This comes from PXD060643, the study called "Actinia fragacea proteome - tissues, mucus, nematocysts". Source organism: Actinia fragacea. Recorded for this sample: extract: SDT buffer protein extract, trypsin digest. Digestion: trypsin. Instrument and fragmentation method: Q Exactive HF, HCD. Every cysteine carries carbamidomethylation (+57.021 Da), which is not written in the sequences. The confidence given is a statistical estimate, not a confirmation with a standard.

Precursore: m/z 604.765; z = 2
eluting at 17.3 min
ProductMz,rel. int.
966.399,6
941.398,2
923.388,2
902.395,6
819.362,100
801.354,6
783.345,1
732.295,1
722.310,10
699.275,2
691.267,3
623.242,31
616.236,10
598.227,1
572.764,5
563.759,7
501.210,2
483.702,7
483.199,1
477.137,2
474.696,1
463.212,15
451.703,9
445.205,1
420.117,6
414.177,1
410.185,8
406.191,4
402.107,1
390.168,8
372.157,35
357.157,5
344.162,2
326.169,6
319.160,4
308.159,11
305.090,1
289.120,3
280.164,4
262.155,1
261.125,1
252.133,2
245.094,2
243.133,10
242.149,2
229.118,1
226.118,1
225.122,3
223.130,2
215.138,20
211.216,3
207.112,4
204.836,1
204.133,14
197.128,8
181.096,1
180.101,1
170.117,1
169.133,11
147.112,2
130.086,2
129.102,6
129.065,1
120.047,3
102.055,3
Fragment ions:
| m/z | ion |
|---|---|
| 147.112 | y1 +K |
| 204.133 | y2 +G |
| 319.160 | y3 +D |
| 406.191 | y4 +S |
| 463.212 | y5 +G |
| 623.242 | y6 +C |
| 722.310 | y7 +V |
| 819.362 | y8 +P |
| 410.185 | y8^2+ |
| 966.399 | y9 +M[+15.9949] |
| 483.702 | y9^2+ |
| 243.133 | b2 +EL |
| 390.168 | b3 +M[+15.9949] |
| 129.102 | y1-H2O |
| 130.086 | y1-NH3 |
| 445.205 | y5-H2O |
| 801.354 | y8-H2O |
| 902.395 | y9-CH4SO |
| 451.703 | y9-CH4SO^2+ |
| 474.696 | y9-H2O^2+ |
| 225.122 | b2-H2O |
| 326.169 | b3-CH4SO |
| 372.157 | b3-H2O |
| 941.398 | b9-CH4SO |
| 102.055 | a1 |
| 215.138 | a2 |
| 572.764 | p-CH4SO^2+ |
| 169.133 | internal PV-CO |
| 197.128 | internal PV |
| 245.094 | internal M[+15.9949]P |
| 261.125 | internal LM[+15.9949] |
| 305.090 | internal CGS |
| 344.162 | internal M[+15.9949]PV |
| 357.157 | internal PVC |
| 414.177 | internal PVCG |
| 420.117 | internal CGSD |
| 501.210 | internal PVCGS |
| 616.236 | internal PVCGSD |
Best hit: ELM[+15.9949]PVCGSDGK
How sure: confident, 99%
Competing matches: none found
Modified residues: oxidation on M3
Explained intensity: 85%
Bonds covered: 9 of 10
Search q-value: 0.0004
Measured neutral mass: 1207.515 Da
Order not fixed by the main ion series: E1-L2